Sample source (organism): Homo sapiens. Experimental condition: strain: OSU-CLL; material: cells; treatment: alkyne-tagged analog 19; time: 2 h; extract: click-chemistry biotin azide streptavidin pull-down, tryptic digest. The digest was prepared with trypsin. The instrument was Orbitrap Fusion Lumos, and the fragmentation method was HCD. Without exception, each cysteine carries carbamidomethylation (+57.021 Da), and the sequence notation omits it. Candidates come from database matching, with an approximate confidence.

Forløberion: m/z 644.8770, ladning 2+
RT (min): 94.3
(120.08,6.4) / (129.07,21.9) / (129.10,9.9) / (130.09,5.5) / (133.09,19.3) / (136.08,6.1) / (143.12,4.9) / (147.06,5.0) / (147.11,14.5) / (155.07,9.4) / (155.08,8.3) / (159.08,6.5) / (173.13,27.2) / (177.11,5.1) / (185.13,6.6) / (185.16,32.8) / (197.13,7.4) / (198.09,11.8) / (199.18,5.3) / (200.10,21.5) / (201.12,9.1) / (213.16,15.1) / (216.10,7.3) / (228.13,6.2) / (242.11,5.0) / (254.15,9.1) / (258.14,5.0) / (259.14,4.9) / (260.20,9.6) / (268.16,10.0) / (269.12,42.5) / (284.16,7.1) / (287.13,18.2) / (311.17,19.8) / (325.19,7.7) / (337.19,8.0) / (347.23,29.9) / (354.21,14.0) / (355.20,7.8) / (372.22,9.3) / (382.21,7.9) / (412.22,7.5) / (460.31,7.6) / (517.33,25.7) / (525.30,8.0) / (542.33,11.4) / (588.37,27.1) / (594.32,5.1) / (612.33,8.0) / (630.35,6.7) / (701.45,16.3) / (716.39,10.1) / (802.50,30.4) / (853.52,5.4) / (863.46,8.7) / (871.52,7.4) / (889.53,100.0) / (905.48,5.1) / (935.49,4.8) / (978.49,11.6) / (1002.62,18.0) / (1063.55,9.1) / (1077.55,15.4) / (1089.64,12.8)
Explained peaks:
- 129.07: b2
- 129.10: y1-H2O
- 130.09: y1-NH3
- 147.11: y1
- 159.08: int(AS)
- 173.13: int(SI-CO)
- 185.13: int(LA)
- 198.09: int(GAS-H2O)
- 200.10: b3
- 201.12: int(SI)
- 216.10: int(GAS)
- 258.14: int(GLS)
- 259.14: a4
- 260.20: y2
- 269.12: b4-H2O
- 287.13: b4
- 347.23: y3
- 382.21: b5-H2O
- 460.31: y4
- 517.33: y5
- 588.37: y6
- 701.45: y7
- 802.50: y8
- 871.52: y9-H2O
- 889.53: y9
- 1002.62: y10
- 1089.64: y11
Leading candidate: AGASISTLAGLSLK
How sure: 99%
Modified residues: none
Calculated mass: 1287.7398 Da
Share of listed intensity explained: 59%
Taxon: Homo sapiens
Residues whose order the peaks leave open: A1-G2